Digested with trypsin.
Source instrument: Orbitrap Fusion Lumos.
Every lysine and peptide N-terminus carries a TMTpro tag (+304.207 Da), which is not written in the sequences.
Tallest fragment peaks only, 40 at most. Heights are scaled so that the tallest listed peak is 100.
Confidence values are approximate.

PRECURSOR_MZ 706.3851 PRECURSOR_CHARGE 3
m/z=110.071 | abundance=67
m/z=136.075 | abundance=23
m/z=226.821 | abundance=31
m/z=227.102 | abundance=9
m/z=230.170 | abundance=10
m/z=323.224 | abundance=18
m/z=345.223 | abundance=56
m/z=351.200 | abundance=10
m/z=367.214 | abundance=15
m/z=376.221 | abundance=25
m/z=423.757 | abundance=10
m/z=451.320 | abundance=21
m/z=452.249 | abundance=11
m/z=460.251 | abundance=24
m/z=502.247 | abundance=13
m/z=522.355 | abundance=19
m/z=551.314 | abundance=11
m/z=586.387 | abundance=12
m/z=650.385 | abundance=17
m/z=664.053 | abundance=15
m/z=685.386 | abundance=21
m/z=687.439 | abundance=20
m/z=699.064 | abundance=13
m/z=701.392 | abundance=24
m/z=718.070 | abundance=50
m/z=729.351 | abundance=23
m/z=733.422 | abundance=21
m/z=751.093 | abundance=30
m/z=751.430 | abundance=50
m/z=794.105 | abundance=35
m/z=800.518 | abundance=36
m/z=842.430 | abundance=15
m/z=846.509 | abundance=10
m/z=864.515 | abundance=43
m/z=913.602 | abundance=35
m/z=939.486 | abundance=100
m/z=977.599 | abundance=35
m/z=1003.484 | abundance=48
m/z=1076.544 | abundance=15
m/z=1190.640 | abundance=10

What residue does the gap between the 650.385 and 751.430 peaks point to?
The gap amounts to 101.045; the matching residue is threonine (T) at residue mass 101.048.

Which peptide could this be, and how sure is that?
M(+15.99)VVTLIHPIAM(+15.99)DDGLR
How sure: firm, 99%

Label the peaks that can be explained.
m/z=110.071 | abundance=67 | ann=immonium H
m/z=136.075 | abundance=23 | ann=unassigned
m/z=226.821 | abundance=31 | ann=unassigned
m/z=227.102 | abundance=9 | ann=unassigned
m/z=230.170 | abundance=10 | ann=unassigned
m/z=323.224 | abundance=18 | ann=unassigned
m/z=345.223 | abundance=56 | ann=y3
m/z=351.200 | abundance=10 | ann=unassigned
m/z=367.214 | abundance=15 | ann=unassigned
m/z=376.221 | abundance=25 | ann=unassigned
m/z=423.757 | abundance=10 | ann=unassigned
m/z=451.320 | abundance=21 | ann=unassigned
m/z=452.249 | abundance=11 | ann=b1
m/z=460.251 | abundance=24 | ann=y4
m/z=502.247 | abundance=13 | ann=y9^2+
m/z=522.355 | abundance=19 | ann=unassigned
m/z=551.314 | abundance=11 | ann=b2
m/z=586.387 | abundance=12 | ann=b3-CH4SO
m/z=650.385 | abundance=17 | ann=b3
m/z=664.053 | abundance=15 | ann=unassigned
m/z=685.386 | abundance=21 | ann=unassigned
m/z=687.439 | abundance=20 | ann=unassigned
m/z=699.064 | abundance=13 | ann=unassigned
m/z=701.392 | abundance=24 | ann=unassigned
m/z=718.070 | abundance=50 | ann=unassigned
m/z=729.351 | abundance=23 | ann=y7-CH4SO
m/z=733.422 | abundance=21 | ann=b4-H2O
m/z=751.093 | abundance=30 | ann=unassigned
m/z=751.430 | abundance=50 | ann=b4
m/z=794.105 | abundance=35 | ann=unassigned
m/z=800.518 | abundance=36 | ann=b5-CH4SO
m/z=842.430 | abundance=15 | ann=y8-CH4SO
m/z=846.509 | abundance=10 | ann=b5-H2O
m/z=864.515 | abundance=43 | ann=b5
m/z=913.602 | abundance=35 | ann=b6-CH4SO
m/z=939.486 | abundance=100 | ann=y9-CH4SO
m/z=977.599 | abundance=35 | ann=b6
m/z=1003.484 | abundance=48 | ann=y9
m/z=1076.544 | abundance=15 | ann=y10-CH4SO
m/z=1190.640 | abundance=10 | ann=unassigned

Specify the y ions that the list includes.
y3, y4 and y9.

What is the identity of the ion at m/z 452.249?
For m/z 452.249, the assignment is b1: the first residue (M), charge 1+.